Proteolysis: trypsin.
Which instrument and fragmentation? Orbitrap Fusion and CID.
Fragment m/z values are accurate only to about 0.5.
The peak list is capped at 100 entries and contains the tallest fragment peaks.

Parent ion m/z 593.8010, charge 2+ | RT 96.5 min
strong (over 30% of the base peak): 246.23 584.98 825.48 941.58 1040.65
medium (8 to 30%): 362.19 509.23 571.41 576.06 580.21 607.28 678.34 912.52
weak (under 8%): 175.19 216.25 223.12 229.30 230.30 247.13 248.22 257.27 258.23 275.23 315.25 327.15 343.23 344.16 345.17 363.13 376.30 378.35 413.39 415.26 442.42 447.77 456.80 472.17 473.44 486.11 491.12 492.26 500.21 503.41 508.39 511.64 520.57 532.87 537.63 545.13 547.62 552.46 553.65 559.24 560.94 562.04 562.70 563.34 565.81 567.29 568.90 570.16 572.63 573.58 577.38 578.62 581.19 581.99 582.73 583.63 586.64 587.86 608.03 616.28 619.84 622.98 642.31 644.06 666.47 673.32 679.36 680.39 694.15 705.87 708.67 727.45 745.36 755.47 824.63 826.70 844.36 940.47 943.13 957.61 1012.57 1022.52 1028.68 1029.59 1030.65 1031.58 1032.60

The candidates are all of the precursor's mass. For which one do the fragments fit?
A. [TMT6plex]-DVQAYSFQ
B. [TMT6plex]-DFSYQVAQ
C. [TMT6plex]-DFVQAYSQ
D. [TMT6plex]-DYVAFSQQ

Best fit: D

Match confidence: firm, 99%
Peak assignments:
y2 275.23
y3 362.19
y4 509.23
y5 580.21
b2 508.39
b3 607.28
b4 678.34
b5 825.48
b6 912.52
b7 1040.65
a7 1012.57
p-18^2+ 584.98
y3 isotope 363.13
y5 isotope 581.19